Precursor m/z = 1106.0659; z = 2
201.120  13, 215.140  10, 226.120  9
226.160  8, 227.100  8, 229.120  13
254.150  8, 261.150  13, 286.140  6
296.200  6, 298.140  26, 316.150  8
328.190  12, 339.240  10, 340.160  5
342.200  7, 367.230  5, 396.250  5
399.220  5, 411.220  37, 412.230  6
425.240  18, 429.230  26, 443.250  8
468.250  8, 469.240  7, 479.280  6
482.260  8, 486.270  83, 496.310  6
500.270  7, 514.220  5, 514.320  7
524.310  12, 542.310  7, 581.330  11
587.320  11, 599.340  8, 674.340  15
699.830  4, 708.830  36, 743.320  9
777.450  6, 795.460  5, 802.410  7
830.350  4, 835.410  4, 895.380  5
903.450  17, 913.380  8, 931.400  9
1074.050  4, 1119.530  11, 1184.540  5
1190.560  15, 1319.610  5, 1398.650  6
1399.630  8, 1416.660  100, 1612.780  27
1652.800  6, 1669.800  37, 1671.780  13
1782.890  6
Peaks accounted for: a2+ = 201.120, int. TL = 215.140, int. PQ = 226.120, b2+ = 229.120, int. GPV = 254.150, int. STP = 286.140, int. PEA = 298.140, int. DVT = 316.150, b3+ = 328.190, int. PQN = 340.160, b4-H2O+ = 411.220, b4+ = 429.230, y4-NH3+ = 469.240, y4+ = 486.270, a5+ = 514.320, b5-H2O+ = 524.310, b5+ = 542.310, b6-H2O+ = 581.330, y5+ = 587.320, b6+ = 599.340, y6+ = 674.340, y13-H2O++ = 699.830, y13++ = 708.830, b8-H2O+ = 777.450, b8+ = 795.460, y7+ = 802.410, y16++ = 835.410, y8+ = 903.450, y10+ = 1119.530, y11+ = 1190.560, y12+ = 1319.610, y13-H2O+ = 1398.650, y13-NH3+ = 1399.630, y13+ = 1416.660, y15+ = 1612.780, y16-NH3+ = 1652.800, y16+ = 1669.800, y17+ = 1782.890
Rank 1: LDVTLGPVPEASETQSTPQNK
Reliability: 99%
PTMs: none; Bonds covered: 14 of 20; Protein's organism: Rattus norvegicus; Observed mass: 2210.117 Da; Stretches of unproven order: L1-D2, P7-V8, S12-E13, P18-K21

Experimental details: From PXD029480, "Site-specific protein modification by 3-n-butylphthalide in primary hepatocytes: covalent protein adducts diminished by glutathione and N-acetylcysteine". The sample was sourced from Rattus norvegicus. Digestion: trypsin. What were the spectra measured on? Q Exactive HF-X.